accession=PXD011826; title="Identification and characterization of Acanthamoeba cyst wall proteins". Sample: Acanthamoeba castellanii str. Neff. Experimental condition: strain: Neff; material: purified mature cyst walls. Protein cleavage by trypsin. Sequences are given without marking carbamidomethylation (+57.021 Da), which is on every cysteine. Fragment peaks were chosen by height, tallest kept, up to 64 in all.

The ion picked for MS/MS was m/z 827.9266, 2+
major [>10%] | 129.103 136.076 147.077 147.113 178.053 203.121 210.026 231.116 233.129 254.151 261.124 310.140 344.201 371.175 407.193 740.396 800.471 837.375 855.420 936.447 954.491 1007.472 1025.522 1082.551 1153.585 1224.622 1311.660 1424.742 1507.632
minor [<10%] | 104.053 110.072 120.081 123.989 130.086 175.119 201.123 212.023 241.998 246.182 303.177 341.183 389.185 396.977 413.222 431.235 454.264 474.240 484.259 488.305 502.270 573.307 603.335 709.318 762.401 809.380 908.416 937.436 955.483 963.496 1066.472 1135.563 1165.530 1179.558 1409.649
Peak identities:
imm(M): 104.053
imm(H): 110.072
y1-H2O: 129.103
y1-NH3: 130.086
y1: 147.113
int(LS): 201.123
a2: 203.121
b2: 231.116
y2: 246.182
b3: 344.201
b4-H2O: 413.222
b4: 431.235
b5-H2O: 484.259
y4: 488.305
b5: 502.270
b6: 573.307
y5: 603.335
y6: 740.396
y15 2+: 762.401
y7: 855.420
y8: 954.491
y9: 1025.522
y10: 1082.551
y11-H2O: 1135.563
y11: 1153.585
y12: 1224.622
y13: 1311.660
y14: 1424.742
Proposed peptide: MVLSAAGAVDHDELVK 99%
Modified residues: none
Calculated monoisotopic mass: 1653.8396 Da
Error: -0.6 ppm
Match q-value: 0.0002
From protein: mitochondrial processing peptidase (ACA1_296910, L8HK40)
Location: 238-253
Measured neutral mass: 1653.839 Da
Residues whose order the peaks leave open: E13-L14